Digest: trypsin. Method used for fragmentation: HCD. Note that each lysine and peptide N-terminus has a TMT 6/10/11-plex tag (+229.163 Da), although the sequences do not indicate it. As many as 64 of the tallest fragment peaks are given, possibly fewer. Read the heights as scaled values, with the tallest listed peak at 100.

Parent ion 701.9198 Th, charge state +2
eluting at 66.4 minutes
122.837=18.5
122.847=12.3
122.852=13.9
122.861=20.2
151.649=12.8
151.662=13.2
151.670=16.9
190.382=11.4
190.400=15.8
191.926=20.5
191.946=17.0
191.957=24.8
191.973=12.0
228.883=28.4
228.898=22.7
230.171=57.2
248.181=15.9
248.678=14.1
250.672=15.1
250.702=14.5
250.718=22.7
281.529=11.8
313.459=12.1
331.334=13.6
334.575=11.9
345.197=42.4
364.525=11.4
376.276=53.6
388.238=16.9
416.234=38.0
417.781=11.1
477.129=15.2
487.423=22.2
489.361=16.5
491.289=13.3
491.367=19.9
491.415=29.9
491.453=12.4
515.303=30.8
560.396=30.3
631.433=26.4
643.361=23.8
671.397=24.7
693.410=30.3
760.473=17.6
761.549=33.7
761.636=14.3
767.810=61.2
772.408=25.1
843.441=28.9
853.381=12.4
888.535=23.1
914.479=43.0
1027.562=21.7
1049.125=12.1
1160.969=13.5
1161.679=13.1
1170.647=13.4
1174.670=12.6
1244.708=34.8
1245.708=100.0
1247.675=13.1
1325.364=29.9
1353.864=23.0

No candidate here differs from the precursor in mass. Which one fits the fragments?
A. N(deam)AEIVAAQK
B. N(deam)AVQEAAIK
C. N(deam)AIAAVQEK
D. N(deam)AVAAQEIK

B, peptide N(deam)AVQEAAIK. b and y ions with a match: 4 for A, 14 for B, 5 for C and 8 for D.

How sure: almost certain, 99%
Assignments:
- intact tag, 230.17
- b1, 345.20
- y1, 376.28
- a2, 388.24
- b2, 416.23
- y2, 489.36
- b3, 515.30
- y3, 560.40
- y4, 631.43
- b4, 643.36
- parent-NH3++, 693.41
- y5, 760.47
- b5, 772.41
- b6, 843.44
- y6, 888.54
- b7, 914.48
- b8, 1027.56